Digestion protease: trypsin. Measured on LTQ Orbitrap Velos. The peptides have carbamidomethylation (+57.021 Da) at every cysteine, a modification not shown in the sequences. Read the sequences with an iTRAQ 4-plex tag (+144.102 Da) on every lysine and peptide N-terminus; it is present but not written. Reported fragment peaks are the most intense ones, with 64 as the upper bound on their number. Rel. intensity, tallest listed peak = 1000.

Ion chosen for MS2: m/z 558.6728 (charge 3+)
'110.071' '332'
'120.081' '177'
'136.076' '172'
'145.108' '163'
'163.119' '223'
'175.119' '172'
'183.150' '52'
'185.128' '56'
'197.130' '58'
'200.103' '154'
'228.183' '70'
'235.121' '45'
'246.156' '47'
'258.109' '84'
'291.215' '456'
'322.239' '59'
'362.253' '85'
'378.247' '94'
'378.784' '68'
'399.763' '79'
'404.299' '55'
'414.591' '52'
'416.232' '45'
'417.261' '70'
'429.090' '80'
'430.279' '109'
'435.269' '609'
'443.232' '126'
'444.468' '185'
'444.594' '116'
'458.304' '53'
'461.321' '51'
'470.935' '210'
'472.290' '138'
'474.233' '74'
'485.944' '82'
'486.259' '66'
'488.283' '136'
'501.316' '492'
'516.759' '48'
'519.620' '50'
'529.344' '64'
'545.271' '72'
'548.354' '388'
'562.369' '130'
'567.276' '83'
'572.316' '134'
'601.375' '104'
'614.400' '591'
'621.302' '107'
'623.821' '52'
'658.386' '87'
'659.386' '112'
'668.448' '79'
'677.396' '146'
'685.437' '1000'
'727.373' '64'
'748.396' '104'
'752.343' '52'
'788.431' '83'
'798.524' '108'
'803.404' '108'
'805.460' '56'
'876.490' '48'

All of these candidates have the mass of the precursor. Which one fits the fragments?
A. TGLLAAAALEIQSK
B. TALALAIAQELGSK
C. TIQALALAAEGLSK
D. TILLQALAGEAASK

Best fit: B

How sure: confident
Peak assignments: 291.22 [y1]; 378.25 [y2]; 435.27 [y3]; 548.35 [y4]; 677.40 [y5]; 805.46 [y6]; 876.49 [y7]; 246.16 [b1]; 430.28 [b3]; 501.32 [b4]; 614.40 [b5]; 685.44 [b6]; 798.52 [b7]; 417.26 [y3-H2O]; 659.39 [y5-H2O]; 788.43 [y6-NH3]; 185.13 [int AL]; 200.10 [int AQ]; 258.11 [int QE]; 145.11 [cleaved tag]